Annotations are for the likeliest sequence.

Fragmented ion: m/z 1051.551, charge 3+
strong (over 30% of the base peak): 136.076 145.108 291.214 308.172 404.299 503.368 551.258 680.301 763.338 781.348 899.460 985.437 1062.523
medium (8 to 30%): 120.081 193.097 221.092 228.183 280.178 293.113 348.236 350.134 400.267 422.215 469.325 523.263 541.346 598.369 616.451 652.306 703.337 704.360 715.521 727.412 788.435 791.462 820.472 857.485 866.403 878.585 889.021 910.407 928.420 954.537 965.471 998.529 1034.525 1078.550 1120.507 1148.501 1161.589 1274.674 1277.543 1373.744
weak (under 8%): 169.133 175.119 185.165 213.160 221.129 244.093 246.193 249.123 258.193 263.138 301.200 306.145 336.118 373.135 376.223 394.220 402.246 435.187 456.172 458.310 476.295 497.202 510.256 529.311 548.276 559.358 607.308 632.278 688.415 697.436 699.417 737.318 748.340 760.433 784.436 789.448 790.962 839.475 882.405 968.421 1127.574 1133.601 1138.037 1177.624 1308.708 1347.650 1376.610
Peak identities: {"y1+": 291.214, "y2+": 404.299, "y3+": 503.368, "y4+": 616.451, "y5+": 715.521, "y6+": 878.585, "y10+": 1308.708, "y11++": 790.962, "y13++": 889.021, "b1+": 308.172, "b2+": 422.215, "b3+": 551.258, "b4+": 680.301, "b5+": 781.348, "b6+": 928.420, "b7+": 985.437, "b8+": 1148.501, "b9+": 1277.543, "b10+": 1376.610, "b17++": 1138.037, "b5-H2O+": 763.338, "b6-H2O+": 910.407, "a1+": 280.178, "a2+": 394.220, "a3+": 523.263, "a4+": 652.306, "a8+": 1120.507, "int. VL-CO": 185.165, "int. GY-CO": 193.097, "int. VL": 213.160, "int. GY": 221.092, "int. TF-CO": 221.129, "int. NE": 244.093, "int. TF": 249.123, "int. YV": 263.138, "int. YE": 293.113, "int. TFG": 306.145, "int. GDY": 336.118, "int. GYE": 350.134, "int. NEE": 373.135, "int. YVL": 376.223, "int. K[+144.1021]E": 402.246, "int. ETFG": 435.187, "int. PVK[+144.1021]": 469.325, "int. FGYE": 497.202, "int. PVK[+144.1021]E": 598.369, "int. PVK[+144.1021]EE": 727.412, "int. PVK[+144.1021]EEG": 784.436, "imm. F": 120.081, "imm. Y": 136.076, "tag ion": 145.108, "y11++ 13C": 791.462}
Best match: [+144.1021]-YNEETFGYEVPVK[+144.1021]EEGDYVLVLK[+144.1021] (firm, 99%)
Modified residues: an iTRAQ 4-plex tag on the N-terminus, an iTRAQ 4-plex tag on K13 and an iTRAQ 4-plex tag on K23
Formula: C138[13C]9H222N29[15N]3O44
Calculated mass: 3151.6331 Da
Explained intensity: 69%
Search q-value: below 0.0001
Taxon: Mus musculus
Measured neutral mass: 3151.631 Da
Residues whose order the peaks leave open: P11-V12, E14-D17

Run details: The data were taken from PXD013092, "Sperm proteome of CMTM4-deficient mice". Biological source: Mus musculus. Protease for the digest: trypsin. Tandem mass spectra were obtained on Q Exactive.